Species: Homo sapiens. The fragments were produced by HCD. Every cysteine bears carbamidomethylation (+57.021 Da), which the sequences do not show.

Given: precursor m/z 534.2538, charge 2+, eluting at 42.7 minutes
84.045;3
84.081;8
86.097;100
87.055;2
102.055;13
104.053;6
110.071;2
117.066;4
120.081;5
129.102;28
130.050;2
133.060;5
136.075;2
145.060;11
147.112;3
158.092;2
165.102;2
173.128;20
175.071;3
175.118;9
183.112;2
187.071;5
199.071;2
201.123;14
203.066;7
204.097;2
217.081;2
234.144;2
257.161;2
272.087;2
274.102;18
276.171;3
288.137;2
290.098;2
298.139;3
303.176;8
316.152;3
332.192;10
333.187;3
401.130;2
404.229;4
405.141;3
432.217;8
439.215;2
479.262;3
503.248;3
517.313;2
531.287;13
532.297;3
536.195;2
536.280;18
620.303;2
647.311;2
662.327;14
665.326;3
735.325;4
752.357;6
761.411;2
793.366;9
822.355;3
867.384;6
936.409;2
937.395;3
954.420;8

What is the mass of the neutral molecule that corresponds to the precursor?
Mass (neutral) 1066.493 Da, computed as (m/z − 1.00728) × 2.

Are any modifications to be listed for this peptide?
No reportable modification.

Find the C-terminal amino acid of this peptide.
Asparagine, N.

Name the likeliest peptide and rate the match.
{"ISDSEGFKAN": "high"}

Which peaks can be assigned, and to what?
Imm-E-H2O = 84.045; Imm-K-NH3 = 84.081; Imm-L/I = 86.097; Imm-N = 87.055; Imm-E = 102.055; Imm-F = 120.081; y1 = 133.060; a2 = 173.128; int(SD-CO) = 175.071; b2-H2O = 183.112; y2-NH3 = 187.071; int(SE-H2O) = 199.071; b2 = 201.123; int(SD) = 203.066; y2 = 204.097; int(SE) = 217.081; int(SDS-H2O) = 272.087; int(SEG) = 274.102; int(FK) = 276.171; int(SDS) = 290.098; b3-H2O = 298.139; b3 = 316.152; y3 = 332.192; int(GFKA) = 404.229; y4 = 479.262; y5 = 536.280; y6-H2O = 647.311; y6 = 665.326; y7-NH3 = 735.325; y7 = 752.357; y8 = 867.384; y9-H2O = 936.409; y9-NH3 = 937.395; y9 = 954.420

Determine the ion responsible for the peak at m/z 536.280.
It is y5 at m/z 536.280: the last 5 residues (GFKAN), charge 1+.